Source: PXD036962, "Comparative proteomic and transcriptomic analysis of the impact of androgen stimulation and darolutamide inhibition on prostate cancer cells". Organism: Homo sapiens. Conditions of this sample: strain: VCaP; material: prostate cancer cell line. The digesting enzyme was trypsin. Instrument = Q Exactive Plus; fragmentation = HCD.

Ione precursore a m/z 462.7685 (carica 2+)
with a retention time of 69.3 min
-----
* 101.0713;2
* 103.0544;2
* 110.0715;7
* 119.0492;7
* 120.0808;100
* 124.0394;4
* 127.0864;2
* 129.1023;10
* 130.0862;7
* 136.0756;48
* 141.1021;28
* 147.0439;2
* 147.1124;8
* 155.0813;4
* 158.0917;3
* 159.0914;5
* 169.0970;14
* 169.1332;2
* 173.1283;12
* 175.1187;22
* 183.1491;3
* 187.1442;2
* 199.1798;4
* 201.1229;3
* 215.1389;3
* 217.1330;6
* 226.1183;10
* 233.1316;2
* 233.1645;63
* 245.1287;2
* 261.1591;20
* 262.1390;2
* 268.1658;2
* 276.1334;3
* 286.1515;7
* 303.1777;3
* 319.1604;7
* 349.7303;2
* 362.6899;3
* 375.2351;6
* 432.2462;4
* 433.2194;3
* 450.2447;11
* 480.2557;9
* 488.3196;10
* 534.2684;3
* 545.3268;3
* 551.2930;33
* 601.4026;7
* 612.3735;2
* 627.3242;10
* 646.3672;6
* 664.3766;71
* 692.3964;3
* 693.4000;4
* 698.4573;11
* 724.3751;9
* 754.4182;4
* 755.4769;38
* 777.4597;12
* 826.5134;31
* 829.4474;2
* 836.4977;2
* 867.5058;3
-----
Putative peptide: FLLTFQR, probability 99%
PTMs: none; Molecular formula: C45H69N11O10; Cleavages seen: 6 of 6; Source protein: Adenylate cyclase type 6 (ADCY6, O43306); Protein's organism: Homo sapiens; Measured neutral mass: 923.522 Da; Order taken from the database: none
What each peak is:
-----
* 101.0713;2 = imm. Q
* 103.0544;2 = ?
* 110.0715;7 = ?
* 119.0492;7 = ?
* 120.0808;100 = imm. F
* 124.0394;4 = ?
* 127.0864;2 = ?
* 129.1023;10 = ?
* 130.0862;7 = ?
* 136.0756;48 = ?
* 141.1021;28 = ?
* 147.0439;2 = ?
* 147.1124;8 = ?
* 155.0813;4 = ?
* 158.0917;3 = y1-NH3
* 159.0914;5 = ?
* 169.0970;14 = ?
* 169.1332;2 = ?
* 173.1283;12 = ?
* 175.1187;22 = y1
* 183.1491;3 = ?
* 187.1442;2 = internal-LT-CO
* 199.1798;4 = ?
* 201.1229;3 = ?
* 215.1389;3 = internal-LT
* 217.1330;6 = ?
* 226.1183;10 = ?
* 233.1316;2 = ?
* 233.1645;63 = a2
* 245.1287;2 = ?
* 261.1591;20 = b2
* 262.1390;2 = ?
* 268.1658;2 = ?
* 276.1334;3 = internal-FQ
* 286.1515;7 = y2-NH3
* 303.1777;3 = y2
* 319.1604;7 = ?
* 349.7303;2 = ?
* 362.6899;3 = ?
* 375.2351;6 = ?
* 432.2462;4 = ?
* 433.2194;3 = y3-NH3
* 450.2447;11 = y3
* 480.2557;9 = ?
* 488.3196;10 = ?
* 534.2684;3 = y4-NH3
* 545.3268;3 = ?
* 551.2930;33 = y4
* 601.4026;7 = ?
* 612.3735;2 = ?
* 627.3242;10 = ?
* 646.3672;6 = y5-H2O
* 664.3766;71 = y5
* 692.3964;3 = ?
* 693.4000;4 = ?
* 698.4573;11 = ?
* 724.3751;9 = ?
* 754.4182;4 = ?
* 755.4769;38 = ?
* 777.4597;12 = y6
* 826.5134;31 = ?
* 829.4474;2 = ?
* 836.4977;2 = ?
* 867.5058;3 = ?
-----
Likely co-fragmented peptide: YGM(+15.99)WHFLLGDK (3+, m/z 461.56): y1 147.11, y2 262.14, y3 319.16, y4 432.25, y5 545.33, y6 692.40